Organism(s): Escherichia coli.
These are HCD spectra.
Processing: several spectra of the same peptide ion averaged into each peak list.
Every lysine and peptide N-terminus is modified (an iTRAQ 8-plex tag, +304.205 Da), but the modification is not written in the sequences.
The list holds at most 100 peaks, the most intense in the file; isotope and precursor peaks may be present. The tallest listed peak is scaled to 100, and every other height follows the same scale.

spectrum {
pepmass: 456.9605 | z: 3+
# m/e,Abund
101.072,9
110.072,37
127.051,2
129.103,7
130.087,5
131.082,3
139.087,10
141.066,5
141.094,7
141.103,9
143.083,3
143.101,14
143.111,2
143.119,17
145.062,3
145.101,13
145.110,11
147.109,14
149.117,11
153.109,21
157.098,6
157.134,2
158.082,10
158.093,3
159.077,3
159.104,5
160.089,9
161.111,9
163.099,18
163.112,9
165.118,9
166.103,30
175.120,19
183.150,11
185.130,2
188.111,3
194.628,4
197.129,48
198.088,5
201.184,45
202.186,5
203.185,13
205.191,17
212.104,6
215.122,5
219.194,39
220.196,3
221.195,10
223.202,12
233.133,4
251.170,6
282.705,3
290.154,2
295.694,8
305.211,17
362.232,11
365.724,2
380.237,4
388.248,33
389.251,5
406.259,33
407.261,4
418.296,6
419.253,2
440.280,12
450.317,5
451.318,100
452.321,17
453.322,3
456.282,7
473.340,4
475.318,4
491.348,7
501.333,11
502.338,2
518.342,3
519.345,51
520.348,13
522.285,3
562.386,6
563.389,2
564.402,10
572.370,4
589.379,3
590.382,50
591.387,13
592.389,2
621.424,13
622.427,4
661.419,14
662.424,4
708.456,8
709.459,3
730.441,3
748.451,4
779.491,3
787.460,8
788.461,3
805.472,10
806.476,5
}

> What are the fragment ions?
  451.318 y1
  519.345 b2
  590.382 b3
  406.259 b1
  452.321 y1 M+1
  305.211 tag ion
  661.419 b4
  621.424 y3
  591.387 b3 M+1
  520.348 b2 M+1
  501.333 b2-18
  805.472 b6
  564.402 y2
  708.456 y4
  787.460 b6-18
  491.348 a2
  562.386 a3
  806.476 b6 M+1
  407.261 b1 M+1
  748.451 b5
  662.424 b4 M+1
  622.427 y3 M+1
  572.370 b3-18
  282.705 y2(2+)
  788.461 b6-18 M+1
  453.322 y1 M+2
  709.459 y4 M+1
  730.441 b5-18
  779.491 y5
  502.338 b2-18 M+1
  592.389 b3 M+2
  563.389 a3 M+1

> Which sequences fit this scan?
TLAASGIK
Probability correct: 99%

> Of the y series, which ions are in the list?
y1, y2, y3, y4 and y5.

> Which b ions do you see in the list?
b1, b2, b3, b4, b5 and b6.